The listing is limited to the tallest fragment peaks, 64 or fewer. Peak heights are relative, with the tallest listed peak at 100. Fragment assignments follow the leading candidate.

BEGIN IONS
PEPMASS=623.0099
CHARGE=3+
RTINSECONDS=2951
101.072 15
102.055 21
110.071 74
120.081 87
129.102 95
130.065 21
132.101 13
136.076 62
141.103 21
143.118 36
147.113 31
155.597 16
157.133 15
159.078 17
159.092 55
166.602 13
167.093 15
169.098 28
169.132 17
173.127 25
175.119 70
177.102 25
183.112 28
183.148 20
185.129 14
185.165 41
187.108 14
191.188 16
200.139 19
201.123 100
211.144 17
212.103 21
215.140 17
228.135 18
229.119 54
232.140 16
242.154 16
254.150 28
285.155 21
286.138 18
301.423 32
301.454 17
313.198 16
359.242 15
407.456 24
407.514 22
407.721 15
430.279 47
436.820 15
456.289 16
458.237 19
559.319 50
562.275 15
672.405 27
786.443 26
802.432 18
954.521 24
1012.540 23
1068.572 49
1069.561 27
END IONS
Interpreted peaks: y1 +R at 175.12 | y3 +IA at 359.24 | y4 +A at 430.28 | y5 +E at 559.32 | y6 +L at 672.41 | y7 +N at 786.44 | y11 at 1068.57 | b2 +DL at 229.12 | a2 at 201.12 | int(GGP) at 212.10 | int(GTLW) at 458.24 | imm E at 102.06 | imm W at 159.09
First choice: DLLGTLWGGPANLEAIAR
Match probability: 99%
Molecular formula: C84H135N23O25 | Precursor mass error: +4.2 ppm | Share of listed intensity explained: 32% | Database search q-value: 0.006 | Measured neutral mass: 1866.008 Da | Stretches of unproven order: D1-L2, L3-W7, G8-A11, I16-A17

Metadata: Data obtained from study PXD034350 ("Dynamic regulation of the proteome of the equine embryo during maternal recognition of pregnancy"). Sampled organism(s): Equus caballus. Recorded for this sample: material: embryo (conceptus). The enzyme used for digestion was trypsin. Fragmentation by HCD; spectra measured on Q Exactive HF.